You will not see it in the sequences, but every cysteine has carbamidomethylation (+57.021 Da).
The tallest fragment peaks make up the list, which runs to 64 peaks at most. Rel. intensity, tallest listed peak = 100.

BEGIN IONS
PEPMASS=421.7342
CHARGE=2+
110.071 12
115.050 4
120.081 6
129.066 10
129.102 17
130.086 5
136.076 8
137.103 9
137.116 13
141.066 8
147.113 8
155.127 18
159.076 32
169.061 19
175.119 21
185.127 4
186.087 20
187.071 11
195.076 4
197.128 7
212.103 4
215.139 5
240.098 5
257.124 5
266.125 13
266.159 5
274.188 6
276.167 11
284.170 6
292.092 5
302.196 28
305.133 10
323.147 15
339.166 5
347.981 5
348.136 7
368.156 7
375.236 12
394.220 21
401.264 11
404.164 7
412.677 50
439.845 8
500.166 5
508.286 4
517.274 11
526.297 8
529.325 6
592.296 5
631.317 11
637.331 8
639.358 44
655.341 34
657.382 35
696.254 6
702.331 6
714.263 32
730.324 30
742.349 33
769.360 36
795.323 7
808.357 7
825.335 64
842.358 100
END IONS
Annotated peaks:
155.127	y1 +K[+8.0142]
302.196	y2 +F
401.264	y3 +V
529.325	y4 +Q
657.382	y5 +Q
186.087	b2 +GQ
137.116	y1-18
169.061	b2-17
120.081	immonium F
Proposed peptide: GQQQVFK[+8.0142] (fairly high, 85%)
Molecular formula: C31[13C]6H59N9[15N]2O11
Precursor error: +0.1 ppm
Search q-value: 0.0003
Protein match: Trifunctional enzyme subunit alpha, mitochondrial (HADHA, P40939)
Position in protein: 400-406
Organism: Homo sapiens
Precursor neutral mass: 841.454 Da

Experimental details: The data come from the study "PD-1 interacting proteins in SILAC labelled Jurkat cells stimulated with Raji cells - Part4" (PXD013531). Species of origin: Homo sapiens. The study identifies proteins that interact with PD-1 in Jurkat T cells expressing Twin-Strep-tagged PD-1 after contact with SILAC heavy-labelled Raji B cells, expressing or lacking PD-L1, that present the superantigen SEE. Cells were analysed before stimulation and after 2 min of stimulation, in three independent replicates. The peptides result from digestion with trypsin. Spectrometer: Orbitrap Fusion Lumos. Processing: isotope clusters collapsed and converted to charge 1; other peaks left as measured.